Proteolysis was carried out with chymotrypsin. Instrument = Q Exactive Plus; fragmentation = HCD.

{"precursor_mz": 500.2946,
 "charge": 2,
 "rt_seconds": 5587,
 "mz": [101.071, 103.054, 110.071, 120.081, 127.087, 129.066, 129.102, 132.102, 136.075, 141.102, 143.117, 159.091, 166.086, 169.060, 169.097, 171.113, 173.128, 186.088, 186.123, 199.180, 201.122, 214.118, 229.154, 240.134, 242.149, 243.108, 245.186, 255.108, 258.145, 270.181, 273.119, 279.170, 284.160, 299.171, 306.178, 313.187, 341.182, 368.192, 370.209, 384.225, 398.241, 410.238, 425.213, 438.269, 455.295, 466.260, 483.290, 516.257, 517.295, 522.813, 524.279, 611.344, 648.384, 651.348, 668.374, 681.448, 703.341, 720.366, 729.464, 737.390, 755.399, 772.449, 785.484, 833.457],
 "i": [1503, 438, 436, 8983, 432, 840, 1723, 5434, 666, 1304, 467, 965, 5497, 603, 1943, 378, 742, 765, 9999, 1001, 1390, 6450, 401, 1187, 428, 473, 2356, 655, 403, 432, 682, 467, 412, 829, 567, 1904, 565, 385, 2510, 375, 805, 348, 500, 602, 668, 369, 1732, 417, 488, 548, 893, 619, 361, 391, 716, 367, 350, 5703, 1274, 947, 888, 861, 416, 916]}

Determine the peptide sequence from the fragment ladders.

Given a precursor m/z of 500.2946 and a charge of 2+, the neutral mass equals 998.575 Da.

y ladder as read from the C-terminus, with water plus a proton (19.018) as the base:
y1 132.102: +113.084 = L/I
y2 245.186: +113.084 = L/I
y(n) 517.295: +272.109 = an unassigned stretch
Going from the last y ion to the whole peptide (MH+): 482.29 = an unassigned stretch

b series, read from the N-terminus, starting from a proton (1.007):
b2 214.118: +213.111 = perhaps G + R, or N + V (order unknown)
b3 313.187: +99.069 = V
b4 370.209: +57.022 = G
b5 483.290: +113.081 = L/I
b6 611.344: +128.054 = Q
b7 668.374: +57.030 = G
b8 755.399: +87.025 = S
Gap from the last b ion to MH+ - H2O: 226.17 = perhaps L/I + L/I

From these steps alone: <213.111>VGLQGSLL. Any L could be I.

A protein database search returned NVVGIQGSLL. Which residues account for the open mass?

NV weighs 213.111, for the gap of 213.111.
Its calculated mass is 998.576 Da, and the precursor gives 998.575.

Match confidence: near certain
Assignments: 132.102 [y1], 245.186 [y2], 517.295 [y5], 214.118 [b2], 313.187 [b3], 370.209 [b4], 483.290 [b5], 611.344 [b6], 668.374 [b7], 755.399 [b8], 466.260 [b5-NH3], 651.348 [b7-NH3], 737.390 [b8-H2O], 186.123 [a2], 455.295 [a5], 240.134 [internal GSL-H2O], 255.108 [internal QGS-H2O], 258.145 [internal GSL], 270.181 [internal VGI], 273.119 [internal QGS], 299.171 [internal GIQ], 398.241 [internal VGIQ], 101.071 [Q immonium]